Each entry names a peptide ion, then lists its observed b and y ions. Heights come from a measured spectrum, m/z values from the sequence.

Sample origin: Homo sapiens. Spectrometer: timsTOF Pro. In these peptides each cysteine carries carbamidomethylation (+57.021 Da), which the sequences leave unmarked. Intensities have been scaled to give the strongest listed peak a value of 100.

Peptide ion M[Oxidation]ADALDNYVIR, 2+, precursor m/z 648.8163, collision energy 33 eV
288.203 36 <y2+>
334.107 60 <b3+>
387.271 84 <y3+>
405.144 32 <b4+>
550.335 36 <y4+>
664.378 43 <y5+>
779.405 100 <y6+>
892.489 81 <y7+>
963.526 14 <y8+>
1078.553 62 <y9+>
1149.590 27 <y10+>

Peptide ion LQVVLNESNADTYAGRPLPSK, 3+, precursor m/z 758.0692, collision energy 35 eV
242.150 82 <b2+>
331.198 33 <y3+>
341.218 90 <b3+>
413.251 39 <y8++>
440.287 50 <b4+>
494.782 36 <y9++>
541.334 39 <y5+>
545.306 67 <y10++>
553.371 37 <b5+>
602.820 39 <y11++>
638.338 54 <y12++>
667.414 45 <b6+>
695.360 31 <y13++>
697.436 44 <y6+>
738.876 64 <y14++>
754.457 24 <y7+>
796.456 36 <b7+>
803.397 47 <y15++>
825.494 51 <y8+>
860.418 42 <y16++>
916.961 51 <y17++>
966.495 56 <y18++>
971.505 48 <b18++>
1016.029 100 <y19++>
1063.547 52 <b20++>
1080.058 43 <y20++>
1089.605 7 <y10+>
1204.632 18 <y11+>
1275.669 26 <y12+>
1389.712 14 <y13+>
1476.744 25 <y14+>

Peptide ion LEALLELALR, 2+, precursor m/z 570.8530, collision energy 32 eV
243.134 62 <b2+>
288.203 22 <y2+>
314.171 80 <b3+>
359.240 16 <y3+>
427.255 11 <b4+>
472.324 85 <y4+>
540.339 19 <b5+>
601.367 61 <y5+>
669.382 12 <b6+>
714.451 100 <y6+>
827.535 20 <y7+>
898.572 63 <y8+>
1027.615 19 <y9+>

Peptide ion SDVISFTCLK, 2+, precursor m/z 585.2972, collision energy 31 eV
302.135 67 <b3+>
420.228 54 <y3+>
521.275 66 <y4+>
668.344 42 <y5+>
750.367 93 <b7+>
755.376 100 <y6+>
868.460 79 <y7+>
967.528 23 <y8+>

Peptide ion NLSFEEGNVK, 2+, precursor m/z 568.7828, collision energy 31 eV
228.134 10 <b2+>
246.181 10 <y2+>
315.166 11 <b3+>
360.224 15 <y3+>
417.246 31 <y4+>
546.288 23 <y5+>
591.277 5 <b5+>
675.331 11 <y6+>
822.399 12 <y7+>
909.431 100 <y8+>
1022.515 4 <y9+>

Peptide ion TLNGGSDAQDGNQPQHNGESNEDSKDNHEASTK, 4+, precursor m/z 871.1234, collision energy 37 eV
215.139 39 <b2+>
329.182 11 <b3+>
386.203 18 <b4+>
406.230 19 <y4+>
535.272 53 <y5+>
558.768 57 <y10++>
645.284 58 <b7+>
672.331 43 <y6+>
737.824 49 <y13++>
786.374 34 <y7+>
844.380 28 <b9+>
867.875 100 <b17++>
901.401 20 <y8+>
959.406 61 <b10+>
999.923 50 <y18++>
1112.479 58 <y20++>
1116.528 39 <y10+>
1233.529 43 <y22++>
1262.040 50 <y23++>

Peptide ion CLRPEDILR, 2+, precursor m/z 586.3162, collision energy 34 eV
288.203 24 <y2+>
401.287 80 <y3+>
430.223 54 <b3+>
516.314 28 <y4+>
645.357 37 <y5+>
656.318 17 <b5+>
742.409 51 <y6+>
771.345 100 <b6+>
884.429 50 <b7+>
997.514 27 <b8+>

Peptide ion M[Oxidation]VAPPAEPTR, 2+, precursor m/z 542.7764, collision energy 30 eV
247.111 36 <b2+>
318.148 28 <b3+>
373.219 8 <y3+>
415.201 13 <b4+>
502.262 19 <y4+>
573.299 11 <y5+>
583.291 13 <b6+>
670.352 96 <y6+>
767.405 100 <y7+>
838.442 43 <y8+>
937.510 11 <y9+>

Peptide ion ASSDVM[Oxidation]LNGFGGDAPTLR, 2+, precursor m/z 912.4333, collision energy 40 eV
288.203 46 <y2+>
361.135 29 <b4+>
486.303 69 <y4+>
557.341 31 <y5+>
607.239 51 <b6+>
672.367 49 <y6+>
720.323 57 <b7+>
729.389 100 <y7+>
786.410 55 <y8+>
834.366 29 <b8+>
933.479 43 <y9+>
990.500 25 <y10+>
1104.543 38 <y11+>
1364.663 37 <y13+>

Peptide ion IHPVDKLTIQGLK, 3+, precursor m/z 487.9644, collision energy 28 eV
251.150 58 <b2+>
260.197 16 <y2+>
317.218 29 <y3+>
402.242 56 <b7++>
445.277 76 <y4+>
447.271 7 <b4+>
450.797 100 <y8++>
508.311 48 <y9++>
557.845 45 <y10++>
558.361 24 <y5+>
562.298 26 <b5+>
573.338 33 <b10++>
601.848 31 <b11++>
606.372 94 <y11++>
658.390 17 <b12++>
659.409 92 <y6+>
674.901 21 <y12++>
690.393 7 <b6+>
772.493 59 <y7+>
900.588 14 <y8+>
904.525 7 <b8+>
1015.615 42 <y9+>
1017.609 16 <b9+>
1114.683 21 <y10+>

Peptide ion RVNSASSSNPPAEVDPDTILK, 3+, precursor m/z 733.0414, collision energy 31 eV
351.680 16 <b7++>
373.281 16 <y3+>
450.755 24 <y8++>
452.218 16 <b9++>
457.252 11 <b4+>
474.329 17 <y4+>
500.744 25 <b10++>
528.289 20 <b5+>
549.270 14 <b11++>
584.789 17 <b12++>
589.356 25 <y5+>
599.322 3 <y11++>
615.321 17 <b6+>
647.848 100 <y12++>
649.310 14 <b13++>
686.408 30 <y6+>
698.844 20 <b14++>
702.353 16 <b7+>
704.870 14 <y13++>
789.385 15 <b8+>
801.435 17 <y7+>
862.398 19 <b17++>
900.504 17 <y8+>
903.428 53 <b9+>
914.452 16 <y18++>
971.474 4 <y19++>
1029.546 15 <y9+>
1100.583 16 <y10+>
1197.636 22 <y11+>
1294.689 3 <y12+>
1408.732 10 <y13+>

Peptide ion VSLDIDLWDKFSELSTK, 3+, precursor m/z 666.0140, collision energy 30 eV
248.160 33 <y2+>
335.193 36 <y3+>
415.219 32 <b4+>
448.277 20 <y4+>
470.261 45 <y8++>
620.814 48 <y10++>
643.330 17 <b6+>
664.351 24 <y6+>
677.356 55 <y11++>
734.870 47 <y12++>
756.414 35 <b7+>
791.412 73 <y13++>
811.420 23 <y7+>
848.925 31 <y14++>
905.467 52 <y15++>
939.515 15 <y8+>
948.983 100 <y16++>
1054.542 13 <y9+>
1240.621 20 <y10+>

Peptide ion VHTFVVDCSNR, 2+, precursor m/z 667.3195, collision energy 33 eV
237.135 47 <b2+>
338.182 75 <b3+>
376.194 48 <y3+>
485.251 100 <b4+>
536.225 58 <y4+>
584.319 56 <b5+>
651.252 52 <y5+>
683.388 47 <b6+>
750.320 55 <y6+>
798.414 55 <b7+>
849.388 36 <y7+>
996.457 79 <y8+>
1097.504 51 <y9+>